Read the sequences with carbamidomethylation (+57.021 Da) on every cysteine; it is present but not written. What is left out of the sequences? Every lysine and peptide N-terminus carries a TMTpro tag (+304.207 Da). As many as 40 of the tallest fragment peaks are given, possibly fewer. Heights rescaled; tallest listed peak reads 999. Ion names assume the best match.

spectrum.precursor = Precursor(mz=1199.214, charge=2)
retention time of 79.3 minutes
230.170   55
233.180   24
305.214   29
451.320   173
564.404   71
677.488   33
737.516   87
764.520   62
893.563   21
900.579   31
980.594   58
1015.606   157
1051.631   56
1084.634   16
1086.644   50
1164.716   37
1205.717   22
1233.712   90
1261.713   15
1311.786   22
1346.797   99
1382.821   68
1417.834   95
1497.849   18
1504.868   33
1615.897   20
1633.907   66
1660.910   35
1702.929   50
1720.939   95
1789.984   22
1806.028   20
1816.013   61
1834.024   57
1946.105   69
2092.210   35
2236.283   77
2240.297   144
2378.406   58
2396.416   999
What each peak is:
451.32	y1
564.40	y2
677.49	y3
764.52	y4
893.56	y5
980.59	y6
1051.63	y7
1164.72	y8
1311.79	y9
1382.82	y10
1497.85	y11
1660.91	y12
737.52	b1
900.58	b2
1015.61	b3
1086.64	b4
1233.71	b5
1346.80	b6
1417.83	b7
1504.87	b8
1633.91	b9
1720.94	b10
1834.02	b11
1615.90	b9-18
1702.93	b10-18
1816.01	b11-18
1205.72	a5
1806.03	a11
305.21	tag ion
Potential peptides:
- KYDAFLASESLIK: 99%
Theoretical neutral mass: 2396.4137 Da; Intensity explained: 53%; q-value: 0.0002; Neutral mass: 2396.413 Da; Residues the ladder does not order: none

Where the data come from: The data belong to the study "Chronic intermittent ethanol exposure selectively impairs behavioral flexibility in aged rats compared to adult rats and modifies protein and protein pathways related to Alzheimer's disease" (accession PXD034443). Taxon: Rattus norvegicus. The sample: material: hippocampus; time: young adult (8 weeks old at start); tmt mix: ethanol gavage and water gavage rats; fraction: 13. Digestion enzyme: trypsin. Note that the instrument was Q Exactive HF.